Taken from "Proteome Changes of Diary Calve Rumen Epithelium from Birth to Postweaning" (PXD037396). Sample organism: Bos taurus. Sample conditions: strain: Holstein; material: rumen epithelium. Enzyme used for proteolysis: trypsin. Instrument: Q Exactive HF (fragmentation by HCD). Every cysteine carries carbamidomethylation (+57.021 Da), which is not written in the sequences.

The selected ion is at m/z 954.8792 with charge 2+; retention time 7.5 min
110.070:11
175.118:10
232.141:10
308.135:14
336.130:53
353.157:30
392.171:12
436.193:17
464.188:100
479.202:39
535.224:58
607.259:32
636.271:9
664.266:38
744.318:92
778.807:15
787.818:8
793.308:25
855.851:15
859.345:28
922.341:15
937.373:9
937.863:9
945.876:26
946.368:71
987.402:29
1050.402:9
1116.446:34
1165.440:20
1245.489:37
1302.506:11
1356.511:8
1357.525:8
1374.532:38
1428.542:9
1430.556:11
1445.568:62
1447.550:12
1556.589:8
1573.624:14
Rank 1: [Gln->pyro-Glu]-QSHQAEEEQDHQSCGR (0.99)
Mods: cyclisation to pyroglutamate on the N-terminus; Elemental formula: C73H109N27O32S; Calculated monoisotopic mass: 1907.7453 Da; Precursor error: -0.7 ppm; Cleavages seen: 14 of 15; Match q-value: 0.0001; Protein: Repetin (RPTN, A0A3Q1M4I0); Neutral mass: 1907.744 Da
Assigned peaks: 110.070 -> immonium H, 175.118 -> y1, 232.141 -> y2, 308.135 -> a3, 336.130 -> b3, 353.157 -> int. SHQ, 392.171 -> y3, 436.193 -> a4, 464.188 -> b4, 479.202 -> y4, 535.224 -> b5, 607.259 -> y5, 636.271 -> a6, 664.266 -> b6, 744.318 -> y6, 778.807 -> y13-NH3++, 793.308 -> b7, 855.851 -> y14++, 859.345 -> y7, 945.876 -> p-H2O++, 946.368 -> p-NH3++, 987.402 -> y8, 1050.402 -> b9, 1116.446 -> y9, 1165.440 -> b10, 1245.489 -> y10, 1302.506 -> b11, 1356.511 -> y11-H2O, 1357.525 -> y11-H2O isotope, 1374.532 -> y11, 1428.542 -> y12-NH3, 1430.556 -> b12, 1445.568 -> y12, 1556.589 -> y13-NH3, 1573.624 -> y13